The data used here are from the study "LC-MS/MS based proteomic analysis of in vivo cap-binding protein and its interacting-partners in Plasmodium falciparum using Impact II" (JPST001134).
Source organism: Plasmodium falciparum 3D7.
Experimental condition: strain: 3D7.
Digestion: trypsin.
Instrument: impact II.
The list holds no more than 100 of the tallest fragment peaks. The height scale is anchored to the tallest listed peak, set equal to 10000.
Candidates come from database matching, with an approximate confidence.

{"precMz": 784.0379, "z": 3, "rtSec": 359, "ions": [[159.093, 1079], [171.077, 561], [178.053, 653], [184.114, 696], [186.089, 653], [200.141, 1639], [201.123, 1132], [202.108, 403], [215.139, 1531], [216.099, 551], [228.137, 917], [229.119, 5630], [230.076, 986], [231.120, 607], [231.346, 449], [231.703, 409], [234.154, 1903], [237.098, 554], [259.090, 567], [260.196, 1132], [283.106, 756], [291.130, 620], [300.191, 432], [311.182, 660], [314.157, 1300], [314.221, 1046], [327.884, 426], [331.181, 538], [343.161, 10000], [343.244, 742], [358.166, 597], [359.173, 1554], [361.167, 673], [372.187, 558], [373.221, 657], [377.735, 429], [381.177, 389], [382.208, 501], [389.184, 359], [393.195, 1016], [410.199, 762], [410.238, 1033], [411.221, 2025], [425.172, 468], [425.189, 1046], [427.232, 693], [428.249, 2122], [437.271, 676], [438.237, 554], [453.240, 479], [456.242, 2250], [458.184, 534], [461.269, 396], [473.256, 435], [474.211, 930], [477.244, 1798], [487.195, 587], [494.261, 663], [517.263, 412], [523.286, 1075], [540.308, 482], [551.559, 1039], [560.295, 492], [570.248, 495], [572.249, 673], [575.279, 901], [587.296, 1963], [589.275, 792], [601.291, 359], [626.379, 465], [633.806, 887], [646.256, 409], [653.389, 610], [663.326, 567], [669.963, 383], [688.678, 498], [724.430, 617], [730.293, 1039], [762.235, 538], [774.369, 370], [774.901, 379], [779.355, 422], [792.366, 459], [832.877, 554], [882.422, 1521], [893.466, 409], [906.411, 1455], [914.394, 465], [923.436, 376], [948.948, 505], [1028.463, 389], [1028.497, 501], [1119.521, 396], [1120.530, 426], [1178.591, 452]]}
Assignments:
477.244	y4
663.326	y5 +W
792.366	y6 +E
906.411	y7 +N
832.877	y14++
882.422	y15++ +V
229.119	b2 +ID
343.161	b3 +N
456.242	b4 +L
587.296	b5 +M
774.369	y6-H2O
438.237	b4-H2O
570.248	b5-NH3
201.123	a2
428.249	a4
359.173	int NLM
372.187	int KNE
487.195	int NEWG
159.093	W immonium
Call: IDNLMVEELDGSKNEWGWSK
ID confidence: 0.90
Other candidates: n/a
Mass error: -1.2 ppm
Matched intensity: 40%
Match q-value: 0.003
Measured neutral mass: 2349.092 Da
Stretches of unproven order: I1-D2, E7-K13, G17-K20